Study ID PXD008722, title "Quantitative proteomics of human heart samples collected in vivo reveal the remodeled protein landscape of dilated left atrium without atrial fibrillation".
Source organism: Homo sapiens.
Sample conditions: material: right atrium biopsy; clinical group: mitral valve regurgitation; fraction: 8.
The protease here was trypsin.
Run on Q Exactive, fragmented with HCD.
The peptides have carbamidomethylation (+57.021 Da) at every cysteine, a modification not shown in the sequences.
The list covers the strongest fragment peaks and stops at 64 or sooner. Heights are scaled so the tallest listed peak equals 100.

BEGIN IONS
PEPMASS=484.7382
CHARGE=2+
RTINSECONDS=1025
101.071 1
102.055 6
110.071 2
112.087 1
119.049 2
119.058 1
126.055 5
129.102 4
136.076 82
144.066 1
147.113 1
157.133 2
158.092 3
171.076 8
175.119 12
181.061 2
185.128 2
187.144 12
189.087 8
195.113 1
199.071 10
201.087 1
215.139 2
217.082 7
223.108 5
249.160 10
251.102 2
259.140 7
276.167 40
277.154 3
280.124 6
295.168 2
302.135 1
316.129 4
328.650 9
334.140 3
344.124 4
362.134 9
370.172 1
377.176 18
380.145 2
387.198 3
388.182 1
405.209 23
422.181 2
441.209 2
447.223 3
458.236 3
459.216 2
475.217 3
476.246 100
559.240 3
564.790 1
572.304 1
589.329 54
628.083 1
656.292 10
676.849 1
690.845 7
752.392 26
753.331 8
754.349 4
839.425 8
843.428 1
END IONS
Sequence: ESYLAETR (very high)
Bond coverage: 7 of 7
Order not shown by the fragments: none
Ion assignments: 102.055 a1+; 112.087 imm(R-NH3); 136.076 imm(Y); 157.133 LA-CO internal; 158.092 y1-NH3+; 175.119 y1+; 185.128 LA internal; 189.087 a2+; 199.071 b2-H2O+; 201.087 AE internal; 217.082 b2+; 223.108 SY-CO internal; 249.160 YL-CO internal; 251.102 SY internal; 259.140 y2-NH3+; 276.167 y2+; 277.154 YL internal; 295.168 y5++; 302.135 AET internal; 362.134 b3-H2O+; 380.145 b3+; 387.198 y3-H2O+; 388.182 y3-NH3+; 405.209 y3+; 458.236 y4-H2O+; 459.216 y4-NH3+; 475.217 b4-H2O+; 476.246 y4+; 572.304 y5-NH3+; 589.329 y5+; 752.392 y6+; 839.425 y7+